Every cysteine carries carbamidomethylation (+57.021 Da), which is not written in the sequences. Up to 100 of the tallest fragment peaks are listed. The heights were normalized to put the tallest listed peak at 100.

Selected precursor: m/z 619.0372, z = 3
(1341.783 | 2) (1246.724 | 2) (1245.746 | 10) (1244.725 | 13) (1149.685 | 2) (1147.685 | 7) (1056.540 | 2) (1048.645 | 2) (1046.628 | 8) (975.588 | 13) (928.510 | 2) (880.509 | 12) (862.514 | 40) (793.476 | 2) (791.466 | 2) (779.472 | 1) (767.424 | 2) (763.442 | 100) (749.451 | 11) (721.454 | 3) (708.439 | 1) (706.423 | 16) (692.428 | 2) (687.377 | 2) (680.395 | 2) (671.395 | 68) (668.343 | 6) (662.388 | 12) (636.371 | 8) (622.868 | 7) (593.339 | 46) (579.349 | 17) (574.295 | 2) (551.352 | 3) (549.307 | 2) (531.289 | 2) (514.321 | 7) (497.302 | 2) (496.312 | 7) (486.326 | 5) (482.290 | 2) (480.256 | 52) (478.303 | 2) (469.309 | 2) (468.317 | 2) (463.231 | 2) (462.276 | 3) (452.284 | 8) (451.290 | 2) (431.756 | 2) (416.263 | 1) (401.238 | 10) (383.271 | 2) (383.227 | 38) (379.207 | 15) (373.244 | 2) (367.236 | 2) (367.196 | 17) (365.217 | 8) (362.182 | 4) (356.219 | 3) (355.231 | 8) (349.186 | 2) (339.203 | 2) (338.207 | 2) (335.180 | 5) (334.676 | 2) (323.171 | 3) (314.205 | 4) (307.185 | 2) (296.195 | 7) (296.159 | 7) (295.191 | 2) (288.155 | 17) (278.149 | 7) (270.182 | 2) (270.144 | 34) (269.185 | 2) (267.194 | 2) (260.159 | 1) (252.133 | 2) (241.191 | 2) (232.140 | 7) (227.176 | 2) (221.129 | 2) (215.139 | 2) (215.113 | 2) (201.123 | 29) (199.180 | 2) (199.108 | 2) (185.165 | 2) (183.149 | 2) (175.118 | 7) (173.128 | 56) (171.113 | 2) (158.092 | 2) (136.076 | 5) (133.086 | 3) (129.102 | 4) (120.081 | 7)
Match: SLSLLPPTALVGLITFGR
Certainty: 0.99
PTMs: none; Bonds covered: 16 of 17; Protein match: Protein transport protein Sec23A (SEC23A, Q15436); Residues: 154-171; Measured neutral mass: 1854.090 Da
Fragment annotation: immonium F = 120.081, y1-NH3+ = 158.092, int. GL = 171.113, a2+ = 173.128, y1+ = 175.118, int. PT = 199.108, int. LL-CO = 199.180, b2+ = 201.123, y2-NH3+ = 215.113, int. IT = 215.139, int. LL = 227.176, y2+ = 232.140, a3+ = 260.159, b3-H2O+ = 270.144, int. LVG = 270.182, int. PPT-H2O = 278.149, b3+ = 288.155, int. PPT = 296.159, int. LSL-H2O = 296.195, int. LSL = 314.205, y3-NH3+ = 362.182, int. PPTA = 367.196, a4+ = 373.244, y3+ = 379.207, b4-H2O+ = 383.227, b4+ = 401.238, y8++ = 431.756, y4-NH3+ = 463.231, y4+ = 480.256, a5+ = 486.326, b5-H2O+ = 496.312, b5+ = 514.321, int. PPTALV = 579.349, y5+ = 593.339, y12++ = 622.868, y13-H2O++ = 662.388, y13++ = 671.395, y6+ = 706.423, y7+ = 763.442, b8-H2O+ = 791.466, y8+ = 862.514, b9+ = 880.509, y9+ = 975.588, y10+ = 1046.628, y11+ = 1147.685, b12+ = 1149.685, y12+ = 1244.725, y13+ = 1341.783

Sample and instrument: The sample was prepared from Homo sapiens. The peptide ions were fragmented by HCD.